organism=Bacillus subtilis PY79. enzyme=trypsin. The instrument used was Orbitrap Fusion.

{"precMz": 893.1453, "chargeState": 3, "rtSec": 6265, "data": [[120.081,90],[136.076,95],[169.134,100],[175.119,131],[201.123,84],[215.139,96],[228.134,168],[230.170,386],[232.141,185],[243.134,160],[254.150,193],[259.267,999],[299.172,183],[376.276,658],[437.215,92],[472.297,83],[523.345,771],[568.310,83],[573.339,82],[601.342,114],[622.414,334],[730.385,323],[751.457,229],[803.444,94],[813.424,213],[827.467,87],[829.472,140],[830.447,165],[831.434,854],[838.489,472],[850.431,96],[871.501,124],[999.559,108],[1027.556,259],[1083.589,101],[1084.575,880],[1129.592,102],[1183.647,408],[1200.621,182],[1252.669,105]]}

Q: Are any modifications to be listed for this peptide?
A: Yes; a TMT 6/10/11-plex tag on the N-terminus, deamidation on Q4 and a TMT 6/10/11-plex tag on K20.

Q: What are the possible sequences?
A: [+229.1629]-IEEQ[+0.9840]TPVGVLEADDLSEVFK[+229.1629] (0.99)

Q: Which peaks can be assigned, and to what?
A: y1+ = 376.276; y2+ = 523.345; y3+ = 622.414; y4+ = 751.457; y5+ = 838.489; y9+ = 1252.669; b2+ = 472.297; b3+ = 601.342; b4+ = 730.385; b5+ = 831.434; b7+ = 1027.556; b8+ = 1084.575; b9+ = 1183.647; b5-H2O+ = 813.424; a7+ = 999.559; LS internal = 201.123; LE-CO internal = 215.139; LE internal = 243.134; PVG internal = 254.150; immonium F = 120.081; intact tag = 230.170

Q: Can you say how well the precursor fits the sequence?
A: Error in ppm: -0.4 (calculated m/z 893.1457).